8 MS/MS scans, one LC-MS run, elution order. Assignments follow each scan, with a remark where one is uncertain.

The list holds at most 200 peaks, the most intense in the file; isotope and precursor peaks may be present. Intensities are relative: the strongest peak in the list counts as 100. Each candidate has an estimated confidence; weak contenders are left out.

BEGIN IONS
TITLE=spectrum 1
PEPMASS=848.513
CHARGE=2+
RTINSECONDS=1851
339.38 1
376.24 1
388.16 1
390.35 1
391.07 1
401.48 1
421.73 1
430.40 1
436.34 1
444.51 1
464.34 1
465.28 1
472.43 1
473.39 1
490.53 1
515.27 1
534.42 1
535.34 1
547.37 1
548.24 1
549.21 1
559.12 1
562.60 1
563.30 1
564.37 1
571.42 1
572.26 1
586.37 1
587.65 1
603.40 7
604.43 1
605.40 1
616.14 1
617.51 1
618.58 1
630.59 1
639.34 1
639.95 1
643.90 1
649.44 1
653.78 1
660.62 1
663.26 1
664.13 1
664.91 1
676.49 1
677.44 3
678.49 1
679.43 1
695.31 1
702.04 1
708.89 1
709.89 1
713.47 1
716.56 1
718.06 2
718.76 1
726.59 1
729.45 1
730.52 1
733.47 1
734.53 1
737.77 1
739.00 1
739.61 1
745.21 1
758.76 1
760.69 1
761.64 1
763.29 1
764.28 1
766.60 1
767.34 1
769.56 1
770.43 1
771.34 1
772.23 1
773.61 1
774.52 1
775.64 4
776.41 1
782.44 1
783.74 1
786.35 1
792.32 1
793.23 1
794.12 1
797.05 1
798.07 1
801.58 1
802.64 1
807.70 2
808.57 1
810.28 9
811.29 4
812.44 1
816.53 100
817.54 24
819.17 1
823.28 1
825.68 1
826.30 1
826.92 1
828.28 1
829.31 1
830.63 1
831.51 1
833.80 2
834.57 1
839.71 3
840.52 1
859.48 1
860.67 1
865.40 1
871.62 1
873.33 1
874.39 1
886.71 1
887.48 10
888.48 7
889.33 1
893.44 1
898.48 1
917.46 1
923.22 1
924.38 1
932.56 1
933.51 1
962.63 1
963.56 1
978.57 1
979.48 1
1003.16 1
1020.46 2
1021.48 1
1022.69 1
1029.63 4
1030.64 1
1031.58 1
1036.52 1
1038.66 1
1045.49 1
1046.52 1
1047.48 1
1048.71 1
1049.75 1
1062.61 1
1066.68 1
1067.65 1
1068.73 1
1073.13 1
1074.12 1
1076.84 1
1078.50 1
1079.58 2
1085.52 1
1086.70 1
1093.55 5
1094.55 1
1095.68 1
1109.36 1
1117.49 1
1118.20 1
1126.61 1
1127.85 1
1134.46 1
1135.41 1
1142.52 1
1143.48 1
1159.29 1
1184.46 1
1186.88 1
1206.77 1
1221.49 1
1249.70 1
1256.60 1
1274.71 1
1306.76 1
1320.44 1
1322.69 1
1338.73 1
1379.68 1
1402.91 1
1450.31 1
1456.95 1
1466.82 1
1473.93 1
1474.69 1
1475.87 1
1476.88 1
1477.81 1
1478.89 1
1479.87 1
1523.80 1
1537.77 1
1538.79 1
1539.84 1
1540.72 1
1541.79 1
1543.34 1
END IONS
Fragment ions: 603.40 [y3]; 604.43 [y3+i]; 839.71 [precursor-H2O^2]; 1093.55 [b5]; 1094.55 [b5+i]
Top hit: (+229.16)-K(+229.16)MM(+15.99)LDLNK(+229.16) (0.50); or (+229.16)-K(+229.16)M(+15.99)MLDLNK(+229.16) (0.35)
Positional isomers that this scan does not fully resolve.
Taxon: Mus musculus
Observed mass: 1695.011 Da

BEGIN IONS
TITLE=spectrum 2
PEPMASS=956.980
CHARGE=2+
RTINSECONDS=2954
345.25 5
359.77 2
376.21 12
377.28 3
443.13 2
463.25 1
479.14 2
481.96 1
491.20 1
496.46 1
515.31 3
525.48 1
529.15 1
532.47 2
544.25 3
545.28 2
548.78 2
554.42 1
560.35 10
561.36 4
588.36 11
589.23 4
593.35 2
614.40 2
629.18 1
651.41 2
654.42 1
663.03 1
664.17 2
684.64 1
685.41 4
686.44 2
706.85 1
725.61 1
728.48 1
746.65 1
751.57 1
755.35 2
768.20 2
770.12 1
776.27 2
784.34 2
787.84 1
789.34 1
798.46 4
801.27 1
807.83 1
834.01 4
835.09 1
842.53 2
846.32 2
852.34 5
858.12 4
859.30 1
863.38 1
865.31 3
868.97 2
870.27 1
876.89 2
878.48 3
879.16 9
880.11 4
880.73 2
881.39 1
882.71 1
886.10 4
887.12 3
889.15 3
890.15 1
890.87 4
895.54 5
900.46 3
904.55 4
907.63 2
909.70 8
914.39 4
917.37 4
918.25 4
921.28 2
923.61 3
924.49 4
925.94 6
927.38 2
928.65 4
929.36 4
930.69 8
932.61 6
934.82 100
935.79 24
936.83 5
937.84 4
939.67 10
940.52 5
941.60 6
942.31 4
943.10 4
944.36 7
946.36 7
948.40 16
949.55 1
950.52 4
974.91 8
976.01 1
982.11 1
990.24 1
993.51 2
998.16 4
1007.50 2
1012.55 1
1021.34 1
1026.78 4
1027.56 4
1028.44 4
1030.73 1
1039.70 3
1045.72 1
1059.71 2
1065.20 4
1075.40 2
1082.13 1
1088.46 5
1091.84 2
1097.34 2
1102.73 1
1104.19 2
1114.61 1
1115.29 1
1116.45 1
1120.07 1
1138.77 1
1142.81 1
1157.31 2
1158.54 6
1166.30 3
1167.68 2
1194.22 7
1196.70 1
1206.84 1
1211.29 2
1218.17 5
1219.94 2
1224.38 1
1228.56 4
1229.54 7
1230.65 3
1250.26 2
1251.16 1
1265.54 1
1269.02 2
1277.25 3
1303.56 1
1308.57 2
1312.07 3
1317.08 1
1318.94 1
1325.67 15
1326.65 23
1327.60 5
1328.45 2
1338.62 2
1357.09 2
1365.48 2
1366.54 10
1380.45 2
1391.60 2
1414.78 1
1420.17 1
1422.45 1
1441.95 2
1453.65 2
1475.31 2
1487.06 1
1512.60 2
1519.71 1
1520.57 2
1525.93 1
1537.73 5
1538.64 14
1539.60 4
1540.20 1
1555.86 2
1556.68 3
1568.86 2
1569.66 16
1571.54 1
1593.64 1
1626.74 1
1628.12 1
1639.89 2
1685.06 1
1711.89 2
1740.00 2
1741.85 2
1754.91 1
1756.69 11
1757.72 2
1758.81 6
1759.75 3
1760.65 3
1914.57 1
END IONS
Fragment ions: 345.25 [b1]; 376.21 [y1]; 377.28 [y1+i]; 560.35 [a3]; 588.36 [b3]; 589.23 [b3+i]; 798.46 [y5]; 1325.67 [y9]; 1537.73 [b11]; 1568.86 [y11]
Top hit: (+229.16)-DGWPAMC(+125.05)IHGDK(+229.16) (0.90)
Taxon: Mus musculus
Observed mass: 1911.945 Da

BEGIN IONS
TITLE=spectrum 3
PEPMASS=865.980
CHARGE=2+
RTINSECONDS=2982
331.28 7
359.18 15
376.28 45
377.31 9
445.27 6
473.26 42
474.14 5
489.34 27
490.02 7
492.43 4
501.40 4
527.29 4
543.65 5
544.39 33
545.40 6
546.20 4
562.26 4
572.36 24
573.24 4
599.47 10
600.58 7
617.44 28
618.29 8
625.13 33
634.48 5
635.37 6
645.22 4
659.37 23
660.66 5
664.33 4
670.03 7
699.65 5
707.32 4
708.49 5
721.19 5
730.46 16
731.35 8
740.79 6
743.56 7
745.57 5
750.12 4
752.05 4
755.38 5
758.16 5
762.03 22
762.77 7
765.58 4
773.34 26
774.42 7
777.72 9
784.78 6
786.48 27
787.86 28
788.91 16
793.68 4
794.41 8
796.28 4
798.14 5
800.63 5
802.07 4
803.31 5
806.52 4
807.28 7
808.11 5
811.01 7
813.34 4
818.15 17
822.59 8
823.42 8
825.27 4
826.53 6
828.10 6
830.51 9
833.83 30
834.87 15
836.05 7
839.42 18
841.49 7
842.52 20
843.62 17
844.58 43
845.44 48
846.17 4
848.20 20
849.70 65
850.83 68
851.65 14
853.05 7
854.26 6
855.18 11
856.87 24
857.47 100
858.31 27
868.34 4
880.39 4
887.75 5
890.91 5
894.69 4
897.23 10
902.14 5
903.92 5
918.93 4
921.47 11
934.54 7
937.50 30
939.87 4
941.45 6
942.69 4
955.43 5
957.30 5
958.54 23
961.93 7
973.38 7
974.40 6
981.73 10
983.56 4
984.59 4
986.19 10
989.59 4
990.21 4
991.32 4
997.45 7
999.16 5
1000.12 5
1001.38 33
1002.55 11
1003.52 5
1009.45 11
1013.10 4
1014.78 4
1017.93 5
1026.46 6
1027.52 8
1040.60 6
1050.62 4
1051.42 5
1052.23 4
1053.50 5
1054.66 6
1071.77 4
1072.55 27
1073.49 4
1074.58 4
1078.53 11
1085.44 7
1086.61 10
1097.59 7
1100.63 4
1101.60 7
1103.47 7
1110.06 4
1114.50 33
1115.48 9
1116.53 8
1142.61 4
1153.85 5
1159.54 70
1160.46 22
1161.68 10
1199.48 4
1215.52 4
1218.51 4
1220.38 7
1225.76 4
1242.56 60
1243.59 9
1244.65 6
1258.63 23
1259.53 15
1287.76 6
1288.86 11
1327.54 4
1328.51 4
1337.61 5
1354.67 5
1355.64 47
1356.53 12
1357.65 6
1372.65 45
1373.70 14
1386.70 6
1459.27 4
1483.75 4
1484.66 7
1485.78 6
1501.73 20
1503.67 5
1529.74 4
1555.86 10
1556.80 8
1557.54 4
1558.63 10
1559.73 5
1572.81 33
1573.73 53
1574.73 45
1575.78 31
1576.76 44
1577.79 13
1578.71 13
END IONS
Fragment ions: 331.28 [a1]; 359.18 [b1]; 376.28 [y1]; 377.31 [y1+i]; 445.27 [a2]; 473.26 [b2]; 474.14 [b2+i]; 489.34 [y2]; 544.39 [a3]; 572.36 [b3]; 573.24 [b3+i]; 599.47 [y3-H2O]; 617.44 [y3]; 618.29 [y3+i]; 659.37 [b4]; 730.46 [y4]; 731.35 [y4+i]; 755.38 [b5-H2O]; 773.34 [b5]; 774.42 [b5+i]; 856.87 [precursor-H2O^2]; 958.54 [y5]; 1001.38 [b6]; 1002.55 [b6+i]; 1072.55 [y6]; 1073.49 [y6+i]; 1114.50 [b7]; 1115.48 [b7+i]; 1142.61 [y7-NH3]; 1159.54 [y7]; 1160.46 [y7+i]; 1242.56 [b8]; 1243.59 [b8+i]; 1258.63 [y8]; 1259.53 [y8+i]; 1337.61 [b9-H2O]; 1354.67 [y9-H2O]; 1355.64 [b9]; 1356.53 [b9+i]; 1372.65 [y9]; 1373.70 [y9+i]
Top hit: (+229.16)-ENVSNC(+125.05)IQLK(+229.16) (0.99)
Taxon: Mus musculus
Observed mass: 1729.945 Da

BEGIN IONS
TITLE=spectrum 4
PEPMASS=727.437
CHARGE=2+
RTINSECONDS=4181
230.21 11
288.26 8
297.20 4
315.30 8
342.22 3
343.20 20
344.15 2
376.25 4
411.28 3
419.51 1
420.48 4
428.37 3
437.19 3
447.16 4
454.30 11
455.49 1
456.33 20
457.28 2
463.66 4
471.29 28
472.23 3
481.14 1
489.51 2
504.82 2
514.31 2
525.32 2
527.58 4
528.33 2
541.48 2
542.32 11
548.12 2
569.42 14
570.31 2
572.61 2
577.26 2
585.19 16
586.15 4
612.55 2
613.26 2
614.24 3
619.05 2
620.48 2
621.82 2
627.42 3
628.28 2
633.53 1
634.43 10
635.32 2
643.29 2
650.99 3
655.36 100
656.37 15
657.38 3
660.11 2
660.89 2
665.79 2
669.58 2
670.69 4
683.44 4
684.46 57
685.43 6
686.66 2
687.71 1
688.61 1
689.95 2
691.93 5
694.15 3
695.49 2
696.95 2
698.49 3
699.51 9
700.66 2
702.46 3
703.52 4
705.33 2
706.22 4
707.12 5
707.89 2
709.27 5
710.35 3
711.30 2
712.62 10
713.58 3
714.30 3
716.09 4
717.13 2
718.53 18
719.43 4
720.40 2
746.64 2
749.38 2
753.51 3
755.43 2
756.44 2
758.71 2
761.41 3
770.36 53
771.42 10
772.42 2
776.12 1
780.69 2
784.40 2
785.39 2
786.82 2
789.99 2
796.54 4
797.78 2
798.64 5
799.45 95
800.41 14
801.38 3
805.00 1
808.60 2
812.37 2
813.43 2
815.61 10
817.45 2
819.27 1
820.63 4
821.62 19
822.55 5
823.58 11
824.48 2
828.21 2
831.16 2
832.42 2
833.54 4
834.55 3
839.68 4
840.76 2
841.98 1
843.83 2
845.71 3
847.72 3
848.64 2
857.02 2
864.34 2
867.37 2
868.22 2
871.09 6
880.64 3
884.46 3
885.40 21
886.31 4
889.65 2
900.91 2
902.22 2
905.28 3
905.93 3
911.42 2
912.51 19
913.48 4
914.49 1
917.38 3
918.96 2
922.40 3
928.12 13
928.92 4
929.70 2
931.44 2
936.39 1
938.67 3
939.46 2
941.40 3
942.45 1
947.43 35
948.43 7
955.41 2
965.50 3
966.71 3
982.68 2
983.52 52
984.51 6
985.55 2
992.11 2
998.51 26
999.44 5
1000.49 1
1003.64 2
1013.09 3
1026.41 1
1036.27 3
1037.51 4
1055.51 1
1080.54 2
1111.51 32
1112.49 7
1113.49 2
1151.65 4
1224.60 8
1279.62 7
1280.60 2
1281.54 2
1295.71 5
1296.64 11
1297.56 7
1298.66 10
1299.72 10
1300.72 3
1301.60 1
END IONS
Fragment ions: 315.30 [a1]; 343.20 [b1]; 428.37 [a2]; 454.30 [y4-NH3]; 455.49 [y4-NH3+i]; 456.33 [b2]; 457.28 [b2+i]; 471.29 [y4]; 472.23 [y4+i]; 541.48 [a3]; 542.32 [y5]; 569.42 [b3]; 570.31 [b3+i]; 655.36 [y6]; 656.37 [y6+i]; 684.46 [b4]; 685.43 [b4+i]; 718.53 [precursor-H2O^2]; 770.36 [y7]; 771.42 [y7+i]; 799.45 [b5]; 800.41 [b5+i]; 885.40 [y8]; 886.31 [y8+i]; 912.51 [b6]; 913.48 [b6+i]; 983.52 [b7]; 984.51 [b7+i]; 998.51 [y9]; 999.44 [y9+i]; 1111.51 [y10]; 1112.49 [y10+i]; 1151.65 [b9]; 1279.62 [b10]; 1280.60 [b10+i]
Top hit: (+229.16)-LLLDDLAPAQR (0.99)
Taxon: Mus musculus
Observed mass: 1452.859 Da

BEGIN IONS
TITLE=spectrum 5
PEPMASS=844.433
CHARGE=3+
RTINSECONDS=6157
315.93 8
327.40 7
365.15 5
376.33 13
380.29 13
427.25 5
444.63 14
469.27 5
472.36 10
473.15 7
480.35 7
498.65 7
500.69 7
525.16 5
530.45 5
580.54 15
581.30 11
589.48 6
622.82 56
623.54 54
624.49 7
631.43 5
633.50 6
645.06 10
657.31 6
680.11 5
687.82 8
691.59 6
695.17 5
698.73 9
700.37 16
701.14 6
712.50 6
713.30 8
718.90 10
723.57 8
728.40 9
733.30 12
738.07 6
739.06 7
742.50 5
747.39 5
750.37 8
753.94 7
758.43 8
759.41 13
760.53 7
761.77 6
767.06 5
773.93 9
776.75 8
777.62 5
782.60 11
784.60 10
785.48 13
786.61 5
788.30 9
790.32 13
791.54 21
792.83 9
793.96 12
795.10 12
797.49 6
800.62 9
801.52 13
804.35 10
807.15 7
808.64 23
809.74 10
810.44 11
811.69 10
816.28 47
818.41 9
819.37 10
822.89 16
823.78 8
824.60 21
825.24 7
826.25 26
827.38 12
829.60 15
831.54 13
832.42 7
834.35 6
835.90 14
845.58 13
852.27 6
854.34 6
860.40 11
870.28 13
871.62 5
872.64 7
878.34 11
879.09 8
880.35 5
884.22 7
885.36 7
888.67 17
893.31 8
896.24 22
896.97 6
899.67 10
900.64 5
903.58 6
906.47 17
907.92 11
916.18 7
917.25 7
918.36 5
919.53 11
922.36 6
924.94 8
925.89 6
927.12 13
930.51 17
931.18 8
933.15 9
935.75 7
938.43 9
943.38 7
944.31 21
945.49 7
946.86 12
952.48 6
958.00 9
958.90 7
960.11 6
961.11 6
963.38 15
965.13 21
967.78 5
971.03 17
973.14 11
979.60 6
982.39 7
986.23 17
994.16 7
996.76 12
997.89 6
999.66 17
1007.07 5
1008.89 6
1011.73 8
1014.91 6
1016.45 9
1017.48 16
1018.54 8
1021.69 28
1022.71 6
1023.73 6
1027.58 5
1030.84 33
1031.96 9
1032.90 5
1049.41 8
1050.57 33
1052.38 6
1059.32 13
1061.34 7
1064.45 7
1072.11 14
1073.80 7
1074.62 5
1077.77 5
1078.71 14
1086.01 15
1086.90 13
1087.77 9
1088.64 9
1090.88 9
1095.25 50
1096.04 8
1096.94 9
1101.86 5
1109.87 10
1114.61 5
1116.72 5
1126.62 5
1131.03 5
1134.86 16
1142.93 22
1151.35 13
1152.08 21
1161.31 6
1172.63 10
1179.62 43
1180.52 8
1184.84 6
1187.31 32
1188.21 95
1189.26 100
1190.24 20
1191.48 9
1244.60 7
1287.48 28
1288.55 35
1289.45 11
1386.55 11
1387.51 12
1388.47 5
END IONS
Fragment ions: 472.36 [b2]; 589.48 [y3]; 622.82 [y9^2]; 700.37 [b3]; 759.41 [y5]; 760.53 [y5+i]; 831.54 [b4]; 832.42 [b4+i]; 888.67 [y6]; 1017.48 [y7]; 1018.54 [y7+i]; 1030.84 [y14^2]; 1095.25 [y15^2]; 1172.63 [b6]; 1287.48 [b7]; 1386.55 [b8]
Top hit: (+229.16)-IEC(+125.05)MLC(+125.05)DVQEEVAGK(+229.16)R (0.99)
Taxon: Mus musculus
Observed mass: 2530.277 Da

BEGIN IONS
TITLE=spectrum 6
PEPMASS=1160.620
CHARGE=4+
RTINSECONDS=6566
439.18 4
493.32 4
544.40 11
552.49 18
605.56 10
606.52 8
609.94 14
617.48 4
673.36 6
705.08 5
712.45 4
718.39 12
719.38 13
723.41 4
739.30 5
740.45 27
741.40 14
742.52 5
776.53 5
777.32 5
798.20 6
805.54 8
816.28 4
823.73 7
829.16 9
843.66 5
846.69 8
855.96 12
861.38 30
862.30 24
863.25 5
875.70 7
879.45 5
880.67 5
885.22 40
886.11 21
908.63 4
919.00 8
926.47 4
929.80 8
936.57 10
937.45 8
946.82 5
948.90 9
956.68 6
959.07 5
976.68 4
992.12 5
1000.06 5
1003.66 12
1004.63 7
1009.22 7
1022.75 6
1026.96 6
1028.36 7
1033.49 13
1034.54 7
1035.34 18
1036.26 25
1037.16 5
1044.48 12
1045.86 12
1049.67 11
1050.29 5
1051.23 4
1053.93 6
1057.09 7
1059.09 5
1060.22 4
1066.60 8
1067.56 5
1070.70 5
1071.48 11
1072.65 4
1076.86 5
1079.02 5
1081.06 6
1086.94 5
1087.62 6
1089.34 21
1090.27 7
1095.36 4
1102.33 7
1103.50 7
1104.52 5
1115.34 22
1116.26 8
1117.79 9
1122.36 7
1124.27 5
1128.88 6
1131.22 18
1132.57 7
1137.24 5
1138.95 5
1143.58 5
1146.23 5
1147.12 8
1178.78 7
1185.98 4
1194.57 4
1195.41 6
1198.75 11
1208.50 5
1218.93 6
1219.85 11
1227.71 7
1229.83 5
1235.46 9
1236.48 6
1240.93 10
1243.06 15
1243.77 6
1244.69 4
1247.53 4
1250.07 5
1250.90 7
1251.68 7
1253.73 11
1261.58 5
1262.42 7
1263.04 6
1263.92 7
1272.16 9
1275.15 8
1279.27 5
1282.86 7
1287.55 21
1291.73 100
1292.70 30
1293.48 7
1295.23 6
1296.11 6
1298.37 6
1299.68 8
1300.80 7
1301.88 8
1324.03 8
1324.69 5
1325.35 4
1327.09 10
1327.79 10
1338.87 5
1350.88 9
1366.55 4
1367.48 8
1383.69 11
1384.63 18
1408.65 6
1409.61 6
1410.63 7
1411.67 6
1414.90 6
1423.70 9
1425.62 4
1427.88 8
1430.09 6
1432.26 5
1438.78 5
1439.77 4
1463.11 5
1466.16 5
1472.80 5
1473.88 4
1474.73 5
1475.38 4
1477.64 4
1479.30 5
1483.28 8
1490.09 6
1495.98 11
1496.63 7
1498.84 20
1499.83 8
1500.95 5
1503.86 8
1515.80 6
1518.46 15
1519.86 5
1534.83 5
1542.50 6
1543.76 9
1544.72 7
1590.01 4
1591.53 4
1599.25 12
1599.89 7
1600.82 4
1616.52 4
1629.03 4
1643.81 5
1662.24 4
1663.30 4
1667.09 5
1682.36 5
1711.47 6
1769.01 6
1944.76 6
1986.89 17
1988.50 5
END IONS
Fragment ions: 544.40 [b3]; 552.49 [y6^2]; 609.94 [y7^2]; 740.45 [b5]; 741.40 [b5+i]; 885.22 [y20^3]; 919.00 [y12^2]; 936.57 [b7]; 1049.67 [b8]; 1117.79 [b18-H2O^2]; 1178.78 [b9]; 1235.46 [y28^3]; 1243.06 [y18^2]; 1291.73 [y19^2]; 1327.09 [y20^2]; 1384.63 [y21^2 or b33^3]; 1498.84 [y22^2]; 1599.25 [y24^2]; 1643.81 [b13]; 1986.89 [b15]
Top hit: (+229.16)-NSLPVPVLETYNSC(+125.05)DAPPPLNNLSPYRDDGK(+229.16)EALK(+229.16) (0.99)
Taxon: Mus musculus
Observed mass: 4638.451 Da

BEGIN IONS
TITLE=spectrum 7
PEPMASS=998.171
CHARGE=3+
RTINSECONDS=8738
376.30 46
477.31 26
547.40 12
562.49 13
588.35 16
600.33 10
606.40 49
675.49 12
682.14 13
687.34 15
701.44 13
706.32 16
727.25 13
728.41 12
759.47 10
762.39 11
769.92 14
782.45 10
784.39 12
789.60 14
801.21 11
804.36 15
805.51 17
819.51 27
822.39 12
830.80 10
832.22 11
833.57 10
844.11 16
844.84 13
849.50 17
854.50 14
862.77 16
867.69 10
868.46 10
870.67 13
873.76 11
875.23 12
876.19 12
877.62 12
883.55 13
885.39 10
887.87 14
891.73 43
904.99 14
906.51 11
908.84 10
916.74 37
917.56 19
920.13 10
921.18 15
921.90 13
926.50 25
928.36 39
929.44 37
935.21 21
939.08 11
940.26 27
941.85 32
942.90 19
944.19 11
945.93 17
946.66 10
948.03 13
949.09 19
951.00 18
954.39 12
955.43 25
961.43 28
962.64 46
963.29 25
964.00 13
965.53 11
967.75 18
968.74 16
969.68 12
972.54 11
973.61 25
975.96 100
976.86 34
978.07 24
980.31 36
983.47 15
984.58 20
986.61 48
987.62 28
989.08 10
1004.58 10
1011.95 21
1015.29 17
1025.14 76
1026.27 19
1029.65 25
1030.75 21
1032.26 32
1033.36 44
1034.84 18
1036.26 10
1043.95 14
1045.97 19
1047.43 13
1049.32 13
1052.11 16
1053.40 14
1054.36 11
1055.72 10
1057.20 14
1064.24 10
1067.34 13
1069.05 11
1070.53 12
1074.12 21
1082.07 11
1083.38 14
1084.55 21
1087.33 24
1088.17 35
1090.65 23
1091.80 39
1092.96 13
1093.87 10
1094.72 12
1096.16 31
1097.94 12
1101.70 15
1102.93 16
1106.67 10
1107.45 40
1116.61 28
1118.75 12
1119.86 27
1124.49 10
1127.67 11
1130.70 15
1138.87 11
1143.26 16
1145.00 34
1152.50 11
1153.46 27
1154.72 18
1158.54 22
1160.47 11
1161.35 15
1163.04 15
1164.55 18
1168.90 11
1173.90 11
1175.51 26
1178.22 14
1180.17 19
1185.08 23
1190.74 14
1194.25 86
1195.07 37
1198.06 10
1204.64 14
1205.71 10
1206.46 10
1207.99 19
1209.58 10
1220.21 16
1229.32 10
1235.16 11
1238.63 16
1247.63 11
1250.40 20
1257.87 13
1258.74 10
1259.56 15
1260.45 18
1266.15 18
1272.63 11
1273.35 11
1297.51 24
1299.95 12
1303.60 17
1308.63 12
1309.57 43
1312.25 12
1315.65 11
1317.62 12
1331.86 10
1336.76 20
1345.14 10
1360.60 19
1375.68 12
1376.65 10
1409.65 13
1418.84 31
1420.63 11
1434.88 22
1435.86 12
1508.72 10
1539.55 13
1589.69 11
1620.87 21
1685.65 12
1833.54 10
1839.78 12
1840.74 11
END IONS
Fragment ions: 376.30 [y1]; 477.31 [y2]; 606.40 [y3]; 762.39 [y5]; 819.51 [y6]; 916.74 [b15^2]; 928.36 [b8]; 935.21 [y13^2]; 973.61 [b16^2]; 984.58 [y14^2]; 1033.36 [y15^2]; 1047.43 [y7]; 1124.49 [b10]; 1145.00 [b19^2]; 1160.47 [y8]; 1194.25 [b20^2]; 1309.57 [b22^2]; 1409.65 [b12]; 1685.65 [b14]
Top hit: (+42.01)-ASEVEEQIPVREEFFLC(+125.05)GGVETK(+229.16) (0.99)
Taxon: Mus musculus
Observed mass: 2991.491 Da

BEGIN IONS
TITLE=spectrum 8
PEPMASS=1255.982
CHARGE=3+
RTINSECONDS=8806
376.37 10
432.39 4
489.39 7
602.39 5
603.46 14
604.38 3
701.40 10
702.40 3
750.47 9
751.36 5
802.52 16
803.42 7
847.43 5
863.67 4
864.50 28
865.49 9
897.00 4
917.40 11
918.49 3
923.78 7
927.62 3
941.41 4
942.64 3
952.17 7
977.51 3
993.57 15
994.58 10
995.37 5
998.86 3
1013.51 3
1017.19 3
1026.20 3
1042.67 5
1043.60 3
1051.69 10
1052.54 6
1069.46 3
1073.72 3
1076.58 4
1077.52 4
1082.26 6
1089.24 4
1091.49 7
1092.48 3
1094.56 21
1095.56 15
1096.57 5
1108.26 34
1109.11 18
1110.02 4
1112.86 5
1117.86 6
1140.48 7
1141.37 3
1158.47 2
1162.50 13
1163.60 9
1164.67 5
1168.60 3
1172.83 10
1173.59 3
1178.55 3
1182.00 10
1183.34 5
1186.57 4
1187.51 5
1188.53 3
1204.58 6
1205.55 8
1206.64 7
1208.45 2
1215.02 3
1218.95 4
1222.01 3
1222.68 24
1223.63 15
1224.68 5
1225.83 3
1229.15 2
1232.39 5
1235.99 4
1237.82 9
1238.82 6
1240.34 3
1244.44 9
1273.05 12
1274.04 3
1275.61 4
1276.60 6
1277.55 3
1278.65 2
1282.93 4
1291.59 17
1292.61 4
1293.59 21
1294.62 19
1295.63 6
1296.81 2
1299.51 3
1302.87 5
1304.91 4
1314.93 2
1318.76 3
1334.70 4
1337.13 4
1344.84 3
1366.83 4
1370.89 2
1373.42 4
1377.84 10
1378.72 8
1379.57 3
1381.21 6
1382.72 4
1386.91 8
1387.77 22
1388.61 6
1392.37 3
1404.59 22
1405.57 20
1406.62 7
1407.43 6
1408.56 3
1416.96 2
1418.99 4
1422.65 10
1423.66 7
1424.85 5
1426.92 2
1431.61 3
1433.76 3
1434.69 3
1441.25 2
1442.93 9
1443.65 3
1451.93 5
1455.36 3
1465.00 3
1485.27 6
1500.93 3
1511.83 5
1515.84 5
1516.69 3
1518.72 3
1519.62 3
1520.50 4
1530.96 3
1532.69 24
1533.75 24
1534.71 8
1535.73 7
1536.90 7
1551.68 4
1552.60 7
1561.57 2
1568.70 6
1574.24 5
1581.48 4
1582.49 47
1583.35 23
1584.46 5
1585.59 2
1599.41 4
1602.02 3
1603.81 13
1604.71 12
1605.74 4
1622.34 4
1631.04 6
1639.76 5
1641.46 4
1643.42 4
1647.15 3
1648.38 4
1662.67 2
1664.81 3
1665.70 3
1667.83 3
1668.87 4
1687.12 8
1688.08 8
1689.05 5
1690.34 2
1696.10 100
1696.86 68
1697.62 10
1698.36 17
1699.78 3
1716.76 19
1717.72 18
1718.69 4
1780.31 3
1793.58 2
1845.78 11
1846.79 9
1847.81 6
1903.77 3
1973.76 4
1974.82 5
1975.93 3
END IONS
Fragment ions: 376.37 [y1]; 602.39 [b4]; 603.46 [y3]; 604.38 [y3+i]; 701.40 [b5]; 702.40 [b5+i]; 750.47 [y4]; 751.36 [y4+i]; 802.52 [b6]; 803.42 [b6+i]; 864.50 [y5]; 865.49 [y5+i]; 917.40 [b7]; 918.49 [b7+i]; 993.57 [y6]; 994.58 [y6+i]; 1051.69 [b18^2]; 1091.49 [b9]; 1092.48 [b9+i]; 1094.56 [y7]; 1095.56 [y7+i]; 1108.26 [b19^2]; 1162.50 [b10]; 1163.60 [b10+i]; 1172.83 [b20^2 or y18-H2O^2]; 1182.00 [y18^2]; 1205.55 [y8-NH3]; 1206.64 [y8-NH3+i]; 1222.68 [y8]; 1223.63 [y8+i]; 1273.05 [b22^2]; 1291.59 [b11]; 1292.61 [b11+i]; 1293.59 [y9]; 1294.62 [y9+i]; 1404.59 [b12]; 1405.57 [b12+i]; 1422.65 [y10]; 1423.66 [y10+i]; 1442.93 [b25-H2O^2]; 1532.69 [b13]; 1533.75 [b13+i]; 1551.68 [y11]; 1582.49 [b27^2]; 1603.81 [b14]; 1604.71 [b14+i]; 1664.81 [y12]; 1665.70 [y12+i]; 1696.10 [b29^2]; 1716.76 [b15]; 1717.72 [b15+i]; 1845.78 [b16]; 1846.79 [b16+i]
Top hit: (+229.16)-SDGLVTDSSAELQALEQQLEEAQTENFNIK(+229.16) (0.99)
Taxon: Mus musculus
Observed mass: 3764.924 Da

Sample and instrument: The sample comes from Mus musculus. Digestion enzyme: trypsin. The measurements used LTQ Orbitrap Velos as the mass spectrometer and CID for fragmentation. MS2 resolution: low (0.5 m/z tolerance).